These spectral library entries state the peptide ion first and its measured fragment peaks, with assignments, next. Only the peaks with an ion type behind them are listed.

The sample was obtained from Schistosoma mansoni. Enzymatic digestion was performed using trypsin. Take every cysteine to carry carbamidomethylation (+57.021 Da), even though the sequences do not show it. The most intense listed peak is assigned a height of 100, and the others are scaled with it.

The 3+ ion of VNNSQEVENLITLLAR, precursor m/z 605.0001
175.1189 18 y1
186.1241 2 a2
187.1441 4 int(IT-CO)
201.1230 4 int(EV-CO)
214.1189 3 b2
215.1389 10 int(IT)
226.0832 2 int(EN-H2O)
229.1179 3 int(EV)
229.1295 2 y2-NH3
244.0934 2 int(EN)
246.1563 4 y2
310.2136 2 int(LIT-H2O)
328.2241 5 int(LIT)
342.2153 3 y3-NH3
359.2401 9 y3
415.1954 2 b4
472.3257 15 y4
573.3717 100 y5
672.2939 7 b6
686.4551 53 y6
754.3414 5 b7-NH3
799.5398 3 y7
913.5777 7 y8
1042.6248 6 y9
1127.5334 4 b10
P(correct): 0.99